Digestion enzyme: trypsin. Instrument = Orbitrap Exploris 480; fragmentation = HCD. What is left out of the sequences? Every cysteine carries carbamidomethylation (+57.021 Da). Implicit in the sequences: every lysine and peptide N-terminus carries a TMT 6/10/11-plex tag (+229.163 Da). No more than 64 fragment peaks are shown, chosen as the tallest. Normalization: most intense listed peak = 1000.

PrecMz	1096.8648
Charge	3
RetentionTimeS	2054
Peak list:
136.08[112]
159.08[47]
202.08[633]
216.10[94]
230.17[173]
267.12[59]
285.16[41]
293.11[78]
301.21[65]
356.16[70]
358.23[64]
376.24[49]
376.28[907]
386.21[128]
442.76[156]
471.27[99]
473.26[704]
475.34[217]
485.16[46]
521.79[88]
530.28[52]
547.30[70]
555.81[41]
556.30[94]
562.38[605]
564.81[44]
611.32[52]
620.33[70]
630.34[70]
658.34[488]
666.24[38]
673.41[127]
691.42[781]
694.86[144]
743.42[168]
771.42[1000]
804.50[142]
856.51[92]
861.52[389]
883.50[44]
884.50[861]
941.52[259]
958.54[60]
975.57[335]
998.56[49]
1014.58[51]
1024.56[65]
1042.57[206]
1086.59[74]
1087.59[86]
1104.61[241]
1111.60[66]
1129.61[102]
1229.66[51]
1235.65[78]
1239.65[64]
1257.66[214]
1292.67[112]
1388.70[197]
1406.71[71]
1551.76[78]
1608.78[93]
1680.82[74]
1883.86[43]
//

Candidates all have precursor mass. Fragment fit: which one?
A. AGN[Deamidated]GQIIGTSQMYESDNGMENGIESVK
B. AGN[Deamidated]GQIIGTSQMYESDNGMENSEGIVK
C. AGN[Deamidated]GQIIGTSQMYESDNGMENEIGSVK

Candidate A, AGN[Deamidated]GQIIGTSQMYESDNGMENGIESVK.

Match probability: 99%
Identified fragments: 136.08: immonium Y; 159.08: GT internal; 216.10: SQ internal; 230.17: whole tag; 285.16: NGI internal; 293.11: YE internal; 301.21: b(1); 358.23: b(2); 376.28: y(1); 473.26: b(3); 475.34: y(2); 530.28: b(4); 562.38: y(3); 630.34: a(5); 658.34: b(5); 673.41: y(4)-18; 691.42: y(4); 694.86: y(11)-18^2; 743.42: a(6); 771.42: b(6); 804.50: y(5); 856.51: a(7); 861.52: y(6); 884.50: b(7); 941.52: b(8); 958.54: y(7)-17; 975.57: y(7); 1014.58: a(9); 1024.56: b(9)-18; 1042.57: b(9); 1086.59: y(8)-18; 1087.59: y(8)-17; 1104.61: y(8); 1111.60: b(10)-18; 1129.61: b(10); 1229.66: a(11); 1235.65: y(9); 1239.65: b(11)-18; 1257.66: b(11); 1292.67: y(10); 1388.70: b(12); 1406.71: y(11); 1551.76: b(13); 1608.78: y(13); 1680.82: b(14); 1883.86: y(15)-17